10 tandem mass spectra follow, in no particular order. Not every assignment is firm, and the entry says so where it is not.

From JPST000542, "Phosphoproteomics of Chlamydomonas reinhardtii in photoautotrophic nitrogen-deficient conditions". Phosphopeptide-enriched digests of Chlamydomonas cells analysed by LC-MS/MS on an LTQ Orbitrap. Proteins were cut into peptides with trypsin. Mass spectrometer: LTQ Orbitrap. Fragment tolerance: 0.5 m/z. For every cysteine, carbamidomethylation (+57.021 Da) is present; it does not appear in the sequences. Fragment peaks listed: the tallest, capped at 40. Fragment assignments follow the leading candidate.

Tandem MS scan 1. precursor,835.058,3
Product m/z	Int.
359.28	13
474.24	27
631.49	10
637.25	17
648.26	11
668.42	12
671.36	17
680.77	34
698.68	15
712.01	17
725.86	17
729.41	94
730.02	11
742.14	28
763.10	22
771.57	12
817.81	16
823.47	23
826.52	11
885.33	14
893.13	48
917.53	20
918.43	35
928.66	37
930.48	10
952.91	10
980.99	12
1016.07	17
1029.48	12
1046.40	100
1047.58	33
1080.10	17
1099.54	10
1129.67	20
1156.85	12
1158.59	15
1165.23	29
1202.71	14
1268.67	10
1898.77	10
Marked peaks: 359.28 [y3], 474.24 [y4], 637.25 [y5], 648.26 [b6], 680.77 [y11^2], 729.41 [y12^2], 730.02 [b14^2], 885.33 [b17-H3PO4^2], 893.13 [y15^2], 917.53 [y7], 918.43 [b9], 928.66 [y16^2], 952.91 [y17-H3PO4^2], 1029.48 [b10-NH3], 1046.40 [b10], 1047.58 [b10 M+1], 1129.67 [b20^2], 1158.59 [y9], 1165.23 [b21^2]
Ranked matches:
- GNSQNFAQAQPTTLQS[+79.9663]LYDLAR	confident, 98%
Monoisotopic mass: 2502.1540 Da

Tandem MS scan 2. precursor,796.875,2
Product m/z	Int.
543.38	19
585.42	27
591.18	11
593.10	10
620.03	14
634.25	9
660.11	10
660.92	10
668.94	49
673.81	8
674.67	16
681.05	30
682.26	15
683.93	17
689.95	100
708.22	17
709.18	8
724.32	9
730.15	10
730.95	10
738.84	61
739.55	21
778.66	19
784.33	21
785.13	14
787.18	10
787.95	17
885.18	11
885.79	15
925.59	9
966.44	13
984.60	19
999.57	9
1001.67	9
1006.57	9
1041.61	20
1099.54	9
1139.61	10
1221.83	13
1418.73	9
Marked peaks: 543.38 [y5], 585.42 [y12-H3PO4^2], 634.25 [y12^2], 668.94 [y13-H2O^2], 787.95 [precursor-H2O^2], 984.60 [y10-H3PO4], 1041.61 [y11-H3PO4], 1139.61 [y11], 1418.73 [b14]
Ranked matches:
- T[+79.9663]GSKGSTS[+79.9663]ALAALLR	unlikely, 25%
- TGS[+79.9663]KGSTS[+79.9663]ALAALLR	unlikely, 25%
- T[+79.9663]GSKGST[+79.9663]SALAALLR	unlikely, 10%
- T[+79.9663]GSKGS[+79.9663]TSALAALLR	unlikely, 10%

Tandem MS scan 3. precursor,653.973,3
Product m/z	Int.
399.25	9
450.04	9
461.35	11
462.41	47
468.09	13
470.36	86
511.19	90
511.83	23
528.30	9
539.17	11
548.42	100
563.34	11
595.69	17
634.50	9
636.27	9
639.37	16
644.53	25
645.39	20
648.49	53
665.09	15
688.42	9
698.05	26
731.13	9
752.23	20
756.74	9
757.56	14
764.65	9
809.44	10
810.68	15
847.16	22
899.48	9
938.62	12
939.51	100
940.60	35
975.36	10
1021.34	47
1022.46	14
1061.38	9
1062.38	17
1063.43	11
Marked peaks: 462.41 [b9-H3PO4^2], 468.09 [y4 or b5-H3PO4], 470.36 [y9^2], 511.19 [b9^2], 548.42 [y10^2], 636.27 [y6-H2O], 648.49 [y12^2 or b13-H3PO4^2], 665.09 [b6], 688.42 [b13-H2O^2], 698.05 [y13^2 or b14-H3PO4^2], 752.23 [b7], 847.16 [b8-H2O], 939.51 [y9], 940.60 [y9 M+1], 1021.34 [b9], 1022.46 [b9 M+1]
Ranked matches:
- [-17.0265]-QAS[+79.9663]SEVSLRPTSSVFSSK	possible, 45%
- [-17.0265]-QASS[+79.9663]EVSLRPTSSVFSSK	possible, 40%

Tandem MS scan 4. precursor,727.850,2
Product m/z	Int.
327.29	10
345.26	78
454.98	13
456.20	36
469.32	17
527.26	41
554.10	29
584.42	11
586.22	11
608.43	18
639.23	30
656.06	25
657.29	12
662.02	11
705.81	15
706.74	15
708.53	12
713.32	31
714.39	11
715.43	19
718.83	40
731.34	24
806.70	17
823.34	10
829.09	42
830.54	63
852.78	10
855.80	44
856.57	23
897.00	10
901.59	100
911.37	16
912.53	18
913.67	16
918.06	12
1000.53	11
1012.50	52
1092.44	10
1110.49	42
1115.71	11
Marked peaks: 327.29 [y3-H2O], 345.26 [y3], 456.20 [b5-H3PO4], 527.26 [b6-H3PO4], 554.10 [b5], 584.42 [b7-H3PO4], 608.43 [y6-H2O], 718.83 [precursor-H2O^2], 731.34 [b8-H3PO4], 830.54 [y8], 901.59 [y9], 1000.53 [y10], 1012.50 [b11-H3PO4], 1092.44 [b11-H2O], 1110.49 [b11], 1115.71 [y11]
Ranked matches:
- S[+79.9663]ATDVAGFPALPTK	probable, 85%
- SAT[+79.9663]DVAGFPALPTK	unlikely, 15%
Monoisotopic mass: 1453.6854 Da

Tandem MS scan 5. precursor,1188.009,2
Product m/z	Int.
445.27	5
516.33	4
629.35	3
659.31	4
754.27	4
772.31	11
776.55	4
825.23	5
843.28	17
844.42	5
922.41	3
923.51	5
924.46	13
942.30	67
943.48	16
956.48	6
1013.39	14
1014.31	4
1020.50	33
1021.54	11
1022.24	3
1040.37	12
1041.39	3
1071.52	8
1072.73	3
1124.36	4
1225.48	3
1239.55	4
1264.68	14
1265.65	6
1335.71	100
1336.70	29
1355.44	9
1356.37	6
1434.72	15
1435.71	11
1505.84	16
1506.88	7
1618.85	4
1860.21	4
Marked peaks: 445.27 [y4], 516.33 [y5], 629.35 [y6], 659.31 [b6-H3PO4], 772.31 [b7-H3PO4], 776.55 [y7], 843.28 [b8-H3PO4], 844.42 [b8-H3PO4 M+1], 923.51 [y8], 942.30 [b9-H3PO4], 943.48 [b9-H3PO4 M+1], 1013.39 [b10-H3PO4], 1014.31 [b10-H3PO4 M+1], 1020.50 [y9], 1021.54 [y9 M+1], 1022.24 [b9-H2O], 1040.37 [b9], 1041.39 [b9 M+1], 1264.68 [y11], 1265.65 [y11 M+1], 1335.71 [y12], 1336.70 [y12 M+1], 1355.44 [b12], 1356.37 [b12 M+1], 1434.72 [y13], 1435.71 [y13 M+1], 1505.84 [y14], 1506.88 [y14 M+1], 1618.85 [y15]
Ranked matches:
- S[+79.9663]TDDEELAVAEDPM[+15.9949]FLAAQAR	likely, 75%
- ST[+79.9663]DDEELAVAEDPM[+15.9949]FLAAQAR	unlikely, 25%

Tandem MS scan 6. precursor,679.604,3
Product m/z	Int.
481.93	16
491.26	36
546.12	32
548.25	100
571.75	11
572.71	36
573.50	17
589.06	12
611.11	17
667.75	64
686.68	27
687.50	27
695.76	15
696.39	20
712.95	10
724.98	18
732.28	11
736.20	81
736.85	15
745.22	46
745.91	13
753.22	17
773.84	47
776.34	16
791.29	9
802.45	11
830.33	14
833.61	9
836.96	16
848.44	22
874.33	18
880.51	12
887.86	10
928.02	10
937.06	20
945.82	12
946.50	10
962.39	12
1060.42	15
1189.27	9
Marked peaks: 481.93 [b9-H3PO4^2], 491.26 [y5], 546.12 [b10-H3PO4^2], 548.25 [y6], 686.68 [b13-H2O^2], 695.76 [b13^2], 696.39 [b14-H3PO4^2], 724.98 [b15-H3PO4^2], 736.20 [b14-H2O^2], 745.22 [b14^2], 753.22 [b16-H3PO4^2], 773.84 [b15^2], 776.34 [b7-H3PO4 or y17-H3PO4^2], 791.29 [y9], 802.45 [b16^2], 836.96 [b17-H2O^2], 848.44 [y10], 874.33 [b7], 880.51 [b18-H2O^2], 937.06 [b19-H2O^2], 945.82 [b19^2], 962.39 [b9-H3PO4], 1060.42 [b9], 1189.27 [b10]
Ranked matches:
- S[+79.9663]GYHT[+79.9663]PAGEEGGSVGGSSLK	likely, 65%
- SGY[+79.9663]HT[+79.9663]PAGEEGGSVGGSSLK	unlikely, 25%
- S[+79.9663]GY[+79.9663]HTPAGEEGGSVGGSSLK	unlikely, 10%

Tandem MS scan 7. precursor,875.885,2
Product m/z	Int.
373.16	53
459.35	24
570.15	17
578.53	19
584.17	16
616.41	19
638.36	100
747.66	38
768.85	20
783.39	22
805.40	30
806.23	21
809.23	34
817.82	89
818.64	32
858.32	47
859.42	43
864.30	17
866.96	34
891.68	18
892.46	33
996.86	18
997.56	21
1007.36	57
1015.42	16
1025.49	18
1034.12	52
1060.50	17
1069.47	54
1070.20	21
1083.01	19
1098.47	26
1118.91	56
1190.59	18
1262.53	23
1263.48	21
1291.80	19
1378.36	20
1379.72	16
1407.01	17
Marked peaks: 373.16 [y3], 638.36 [y6], 805.40 [y7], 866.96 [precursor-H2O^2], 892.46 [y8], 1007.36 [y9], 1015.42 [b11-H3PO4], 1291.80 [y12], 1378.36 [b14]
Ranked matches:
- TGVSDGNLDSS[+79.9663]PPAPTR	probable, 95%
Monoisotopic mass: 1749.7571 Da

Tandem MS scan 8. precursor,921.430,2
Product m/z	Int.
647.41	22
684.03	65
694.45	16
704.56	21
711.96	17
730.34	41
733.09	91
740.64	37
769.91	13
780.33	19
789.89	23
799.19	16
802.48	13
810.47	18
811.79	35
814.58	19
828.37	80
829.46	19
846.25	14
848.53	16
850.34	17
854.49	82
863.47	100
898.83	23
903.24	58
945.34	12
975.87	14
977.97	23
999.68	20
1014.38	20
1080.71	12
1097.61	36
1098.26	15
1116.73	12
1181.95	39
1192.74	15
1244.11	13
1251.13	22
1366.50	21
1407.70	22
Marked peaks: 647.41 [b8-H3PO4], 684.03 [y16-H3PO4^2], 704.56 [y15^2 or b9-H3PO4], 730.34 [y8-H3PO4], 733.09 [y16^2], 740.64 [y17-H3PO4^2], 802.48 [b9], 828.37 [y8], 999.68 [y11-H3PO4], 1014.38 [b11], 1097.61 [y11], 1407.70 [y15]
Ranked matches:
- S[+79.9663]PLGPGGVGLVSAAS[+79.9663]GSLR	possible, 45%
- S[+79.9663]PLGPGGVGLVSAASGS[+79.9663]LR	possible, 40%

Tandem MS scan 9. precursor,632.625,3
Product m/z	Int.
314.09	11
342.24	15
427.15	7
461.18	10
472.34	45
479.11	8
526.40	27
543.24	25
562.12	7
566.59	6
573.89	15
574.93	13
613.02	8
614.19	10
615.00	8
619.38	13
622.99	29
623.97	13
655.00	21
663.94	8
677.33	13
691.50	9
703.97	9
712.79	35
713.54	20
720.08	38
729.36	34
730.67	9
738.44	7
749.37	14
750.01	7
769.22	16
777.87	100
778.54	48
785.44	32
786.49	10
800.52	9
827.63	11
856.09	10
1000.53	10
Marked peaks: 342.24 [b5], 472.34 [y4], 543.24 [y5], 562.12 [y18-H3PO4^3], 613.02 [b14^2], 663.94 [b16-H3PO4^2], 677.33 [b15^2], 703.97 [b16-H2O^2], 712.79 [b16^2], 729.36 [y7], 749.37 [y14^2], 777.87 [y15^2], 800.52 [y8], 827.63 [y16^2], 856.09 [y17^2]
Ranked matches:
- GGAGVGGERSS[+79.9663]TAGEAPSLR	unlikely, 35%
- GGAGVGGERS[+79.9663]STAGEAPSLR	unlikely, 25%
- GGAGVGGERSST[+79.9663]AGEAPSLR	unlikely, 25%

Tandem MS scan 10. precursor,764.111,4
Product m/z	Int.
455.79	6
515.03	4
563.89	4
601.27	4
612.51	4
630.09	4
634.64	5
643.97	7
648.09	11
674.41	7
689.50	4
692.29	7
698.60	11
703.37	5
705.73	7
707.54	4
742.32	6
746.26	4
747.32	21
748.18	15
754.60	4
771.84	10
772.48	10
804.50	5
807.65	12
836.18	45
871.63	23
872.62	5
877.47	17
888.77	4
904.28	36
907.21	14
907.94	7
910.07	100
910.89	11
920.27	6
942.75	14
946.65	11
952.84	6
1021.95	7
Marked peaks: 707.54 [b17-H3PO4^2], 746.26 [b8-H3PO4], 747.32 [b17-H2O^2], 771.84 [y15^2], 807.65 [y16^2], 836.18 [y17^2], 871.63 [y18^2], 877.47 [y8], 907.21 [y19^2], 910.07 [y28^3], 942.75 [y20^2]
Ranked matches:
- TPGAPPRS[+79.9663]PAGTAAAGAPASSPEPSM[+15.9949]RPGTGR	possible, 60%
- T[+79.9663]PGAPPRSPAGTAAAGAPASSPEPSM[+15.9949]RPGTGR	unlikely, 35%
- TPGAPPRSPAGT[+79.9663]AAAGAPASSPEPSM[+15.9949]RPGTGR	unlikely, 5%